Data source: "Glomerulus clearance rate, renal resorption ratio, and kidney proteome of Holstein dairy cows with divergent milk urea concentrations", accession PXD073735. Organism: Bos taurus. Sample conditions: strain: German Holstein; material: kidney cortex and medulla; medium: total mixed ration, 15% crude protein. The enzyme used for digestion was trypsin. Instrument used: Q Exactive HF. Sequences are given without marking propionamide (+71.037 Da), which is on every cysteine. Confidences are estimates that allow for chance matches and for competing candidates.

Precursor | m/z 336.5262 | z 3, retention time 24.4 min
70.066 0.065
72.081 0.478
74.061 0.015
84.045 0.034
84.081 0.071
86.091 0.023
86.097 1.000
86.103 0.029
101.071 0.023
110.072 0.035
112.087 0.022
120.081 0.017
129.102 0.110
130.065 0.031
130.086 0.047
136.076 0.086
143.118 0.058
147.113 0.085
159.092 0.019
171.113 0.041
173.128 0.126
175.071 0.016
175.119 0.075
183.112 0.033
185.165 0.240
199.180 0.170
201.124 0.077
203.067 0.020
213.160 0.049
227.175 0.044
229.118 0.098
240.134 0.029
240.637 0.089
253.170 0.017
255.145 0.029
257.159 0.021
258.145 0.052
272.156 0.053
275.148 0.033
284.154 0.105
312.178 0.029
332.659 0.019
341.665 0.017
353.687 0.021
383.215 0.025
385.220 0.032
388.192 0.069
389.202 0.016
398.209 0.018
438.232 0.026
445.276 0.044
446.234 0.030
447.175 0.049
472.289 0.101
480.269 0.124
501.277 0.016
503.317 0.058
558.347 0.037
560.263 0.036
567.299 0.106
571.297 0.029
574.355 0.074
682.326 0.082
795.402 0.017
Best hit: VILDSPAHR
Match confidence: very high, 99%
Elemental formula: C44H74N14O13 | Calculated mass: 1006.5560 Da | Matched intensity: 65% | Cleavages seen: 7 of 8 | Protein: Serine protease HTRA2, mitochondrial (HTRA2, A0JNK3) | Position in protein: 396-404 | Organism: Bos taurus | Measured neutral mass: 1006.557 Da | Order taken from the database: V1-I2
Peak identities:
- 175.119: y1
- 312.178: y2
- 383.215: y3
- 480.269: y4
- 240.637: y4^2
- 567.299: y5
- 284.154: y5^2
- 682.326: y6
- 341.665: y6^2
- 398.209: y7^2
- 213.160: b2
- 275.148: y5-H2O^2
- 332.659: y6-H2O^2
- 389.202: y7-H2O^2
- 446.234: y8-NH3^2
- 185.165: a2
- 175.071: int. DS-CO
- 199.180: int. IL-CO
- 201.124: int. LD-CO
- 203.067: int. DS
- 227.175: int. IL
- 229.118: int. LD
- 70.066: imm(P)
- 72.081: imm(V)
- 86.097: imm(L/I)
- 110.072: imm(H)
- 112.087: imm(R-NH3)